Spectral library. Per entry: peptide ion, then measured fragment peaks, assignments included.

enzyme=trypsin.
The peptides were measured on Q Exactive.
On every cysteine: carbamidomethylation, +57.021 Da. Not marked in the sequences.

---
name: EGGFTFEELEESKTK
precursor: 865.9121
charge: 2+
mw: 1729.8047
masses: [120.079, 129.103, 130.086, 147.113, 169.061, 187.072, 198.088, 221.129, 226.083, 230.150, 231.114, 243.134, 244.093, 248.161, 249.124, 258.109, 259.093, 277.118, 288.135, 306.144, 345.157, 353.198, 354.167, 358.246, 363.167, 372.177, 373.152, 376.257, 378.167, 390.675, 391.162, 406.161, 431.262, 445.278, 456.188, 463.288, 474.198, 507.211, 574.320, 575.264, 592.332, 603.255, 621.264, 639.278, 703.361, 721.375, 732.300, 802.442, 834.457, 917.466, 945.493, 963.502, 1074.534, 1092.544, 1173.589, 1221.597, 1239.613, 1244.619, 1322.645, 1340.664, 1562.583, 1562.820, 1712.806, 1730.814]
heights: [70, 26, 5, 6, 14, 7, 17, 17, 4, 6, 8, 6, 22, 16, 17, 6, 7, 10, 11, 6, 38, 13, 5, 4, 24, 9, 8, 11, 4, 4, 5, 12, 11, 5, 46, 38, 38, 6, 8, 8, 27, 13, 7, 4, 7, 37, 5, 6, 51, 6, 17, 64, 33, 97, 7, 9, 100, 9, 15, 82, 5, 7, 13, 13]
assignment: ["imm F", "y1-18", "y1-17", "y1", "b2-18", "b2", null, "internal FT-28", "b3-18", "y2-18", "internal FT-18", "internal EL", "b3", "y2", "internal FT", null, "internal EE", "internal FE", "internal GFT-18", "internal GFT", null, null, "internal EEL-18", "y3-18", "a4", "internal EEL", "b4-18", "y3", "internal TFE", null, "b4", "internal FEE", null, "y4-18", null, "y4", "b5-18", "internal TFEE", "y5-18", null, "y5", null, "b6-18", "b6", "y6-18", "y6", null, null, "y7", null, "y8-18", "y8", "y9-18", "y9", null, "y10-18", "y10", null, "y11-18", "y11", null, null, null, "precursor"]
Estimated probability: 0.99

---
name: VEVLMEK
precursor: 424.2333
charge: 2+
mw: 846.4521
masses: [101.071, 102.055, 104.053, 110.071, 120.081, 129.102, 130.086, 136.076, 147.112, 157.133, 158.092, 159.111, 173.129, 175.118, 182.588, 183.112, 183.150, 185.165, 187.144, 197.128, 198.088, 201.123, 203.777, 213.087, 213.159, 215.139, 217.137, 225.097, 229.117, 240.134, 255.144, 258.144, 261.090, 266.022, 276.154, 317.174, 324.193, 342.202, 353.724, 372.162, 407.195, 520.279, 524.236, 562.822, 579.522, 604.316, 619.344, 682.338, 732.386, 748.391]
heights: [6, 31, 7, 58, 95, 60, 20, 51, 50, 22, 7, 5, 13, 44, 3, 18, 4, 14, 9, 6, 7, 100, 3, 3, 27, 6, 8, 5, 60, 16, 5, 44, 15, 4, 32, 19, 6, 17, 4, 5, 46, 36, 6, 6, 6, 8, 22, 6, 8, 11]
assignment: [null, "imm E", "imm M", null, null, "y1-18", "y1-17", null, "y1", null, null, null, null, null, null, null, null, "internal VL-28", null, null, null, "a2", null, null, "internal VL", null, null, null, "b2", null, null, "y2-18", "internal ME", null, "y2", null, "internal EVL-18", "internal EVL", null, null, "y3", "y4", null, null, null, null, "y5", null, null, "y6"]
Estimated probability: 0.99

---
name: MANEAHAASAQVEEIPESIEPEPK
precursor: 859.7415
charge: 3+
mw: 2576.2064
masses: [101.070, 102.055, 104.053, 110.071, 129.102, 147.113, 175.089, 175.118, 197.127, 199.107, 199.179, 201.123, 203.084, 215.138, 216.097, 226.154, 227.102, 229.118, 241.081, 244.165, 259.092, 296.123, 312.157, 314.133, 355.197, 358.160, 399.220, 409.204, 427.217, 428.284, 442.360, 442.414, 468.704, 470.260, 476.215, 533.223, 556.259, 557.794, 566.267, 581.292, 599.304, 626.267, 637.303, 654.260, 656.282, 697.306, 725.303, 782.353, 796.335, 799.413, 865.354, 883.367, 910.416, 928.463, 936.389, 954.399, 971.428, 1025.510, 1082.467, 1138.586, 1181.532, 1264.555, 1439.605, 1440.627]
heights: [6, 7, 8, 2, 10, 3, 4, 2, 2, 12, 8, 5, 3, 2, 2, 7, 14, 9, 6, 48, 12, 3, 2, 7, 3, 4, 3, 2, 4, 6, 2, 3, 2, 38, 3, 7, 11, 2, 3, 4, 4, 2, 2, 6, 2, 2, 14, 5, 15, 15, 3, 4, 2, 7, 12, 10, 11, 100, 54, 3, 5, 6, 6, 5]
assignment: ["imm Q", "imm E", "imm M", "imm H", "y1-18", "y1", "a2", null, null, "internal PE-28", null, "internal SI", "b2", null, null, "y2-18", "internal PE", "internal VE", "internal EE-18", "y2", "internal EE", "internal PES-18", null, "internal PES", "y3-18", "internal VEE", null, null, "internal IPES", null, null, null, "b10-18^2", "y4", null, "b11-17^2", "internal PESIE", null, null, "y5-18", "y5", "a6", null, "b6", null, "a7", "b7", null, "b8", "y7", "b9-18", "b9", null, "y8", "b10-18", "b10", null, "y9", "b11", "y10", "b12", null, "b14", null]
Estimated probability: 0.99

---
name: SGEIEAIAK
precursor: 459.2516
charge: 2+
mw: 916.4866
masses: [101.070, 102.056, 110.072, 112.087, 112.113, 117.066, 119.082, 128.107, 129.066, 130.086, 138.066, 145.061, 147.113, 155.118, 157.134, 173.129, 175.118, 183.113, 185.129, 187.071, 195.076, 197.129, 200.139, 201.087, 201.123, 212.101, 212.118, 213.087, 215.139, 218.150, 225.043, 230.113, 239.154, 243.134, 257.140, 257.197, 260.197, 274.103, 285.135, 303.176, 314.171, 330.165, 331.236, 338.159, 369.181, 375.225, 385.211, 402.271, 427.734, 440.214, 441.198, 488.309, 499.299, 531.315, 539.236, 570.336, 589.355, 634.327, 637.093, 644.397, 700.385, 717.408, 781.397, 818.460]
heights: [11, 19, 100, 2, 2, 9, 6, 19, 2, 10, 5, 17, 26, 3, 3, 22, 8, 3, 2, 6, 2, 4, 2, 3, 9, 3, 7, 3, 8, 8, 2, 11, 12, 7, 29, 29, 31, 5, 17, 2, 9, 12, 3, 6, 2, 11, 7, 7, 3, 8, 7, 7, 3, 5, 2, 39, 18, 3, 2, 7, 10, 48, 6, 10]
assignment: [null, "imm E", null, null, null, "a2", null, null, null, "y1-17", null, "b2", "y1", null, null, null, null, null, null, null, null, null, "y2-18", null, "y2-17", null, null, null, null, "y2", null, null, null, null, null, null, null, "b3", null, null, null, null, "y3", null, "b4-18", null, null, "y4", null, null, null, null, null, "y5", null, null, null, null, null, "y6", null, null, null, null]
Estimated probability: 0.99

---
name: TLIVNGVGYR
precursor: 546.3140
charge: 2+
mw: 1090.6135
masses: [101.070, 104.053, 110.071, 112.087, 120.081, 129.102, 130.086, 136.075, 141.066, 143.082, 147.112, 158.092, 159.076, 171.076, 171.112, 172.071, 173.128, 175.118, 185.165, 187.072, 187.144, 197.128, 199.180, 201.123, 213.160, 215.138, 216.097, 217.136, 224.102, 226.118, 244.165, 245.076, 254.149, 257.161, 260.197, 271.140, 274.101, 274.186, 285.228, 318.112, 328.222, 338.180, 346.124, 373.207, 378.176, 387.185, 389.238, 395.203, 403.145, 488.237, 551.291, 616.338, 648.306, 662.331, 665.332, 747.370, 751.403, 763.403, 764.404, 775.418, 822.435, 860.455, 877.484, 906.463]
heights: [8, 33, 19, 2, 14, 17, 11, 19, 8, 4, 11, 9, 7, 6, 5, 2, 12, 23, 10, 9, 100, 2, 4, 6, 4, 51, 11, 7, 3, 2, 3, 4, 2, 3, 5, 7, 2, 23, 8, 5, 6, 3, 2, 7, 9, 2, 2, 4, 7, 5, 8, 6, 4, 25, 44, 3, 4, 3, 61, 13, 3, 2, 53, 3]
assignment: [null, null, null, "imm R-17", null, null, null, "imm Y", null, null, null, "y1-17", null, null, null, "internal NG", null, "y1", "internal IV-28", null, "a2", "b2-18", null, null, "internal IV", "b2", null, null, null, null, null, null, null, null, null, "internal VNG", null, null, null, null, "b3", "y2", null, null, "y3-17", null, null, "y3", null, null, "y5", null, "y6-17", null, "y6", "y7-17", null, null, "y7", null, null, "y8-17", "y8", null]
Estimated probability: 0.99